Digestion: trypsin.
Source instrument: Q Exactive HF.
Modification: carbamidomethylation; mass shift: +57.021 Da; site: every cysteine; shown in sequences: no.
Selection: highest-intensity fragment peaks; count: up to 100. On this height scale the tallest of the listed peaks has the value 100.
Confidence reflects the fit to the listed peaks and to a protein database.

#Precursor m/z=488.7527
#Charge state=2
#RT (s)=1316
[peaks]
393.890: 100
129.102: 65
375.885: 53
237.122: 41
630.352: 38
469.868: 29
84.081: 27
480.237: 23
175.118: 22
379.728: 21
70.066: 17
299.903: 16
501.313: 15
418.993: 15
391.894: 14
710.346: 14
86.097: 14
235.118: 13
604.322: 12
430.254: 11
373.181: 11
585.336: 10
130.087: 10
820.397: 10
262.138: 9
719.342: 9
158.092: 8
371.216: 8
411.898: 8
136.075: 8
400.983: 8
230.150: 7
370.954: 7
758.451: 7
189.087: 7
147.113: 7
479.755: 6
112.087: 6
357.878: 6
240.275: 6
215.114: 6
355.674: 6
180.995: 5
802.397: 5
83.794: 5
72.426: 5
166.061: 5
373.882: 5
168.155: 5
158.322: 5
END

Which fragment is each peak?
| m/z | ion |
|---|---|
| 175.118 | y1 +R |
| 604.322 | y5 |
| 719.342 | y6 +D |
| 820.397 | y7 +T |
| 373.181 | b3 +RTD |
| 585.336 | b5 +VL |
| 158.092 | y1-NH3 |
| 215.114 | y2-NH3 |
| 480.237 | prec-NH3^2 |
| 86.097 | immonium L/I |
| 112.087 | immonium R-NH3 |

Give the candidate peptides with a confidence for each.
RTDVLCGR - 99%

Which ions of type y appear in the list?
y1, y5, y6 and y7.

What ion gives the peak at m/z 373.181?
m/z 373.181 is due to b3, that is, the first 3 residues (RTD), charge 1+.

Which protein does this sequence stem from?
Pantothenate synthetase (panC, A0ABM5LXR5), residues 112 to 119.

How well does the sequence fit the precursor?
The m/z should be 488.7533 in theory, so the error is -1.2 ppm.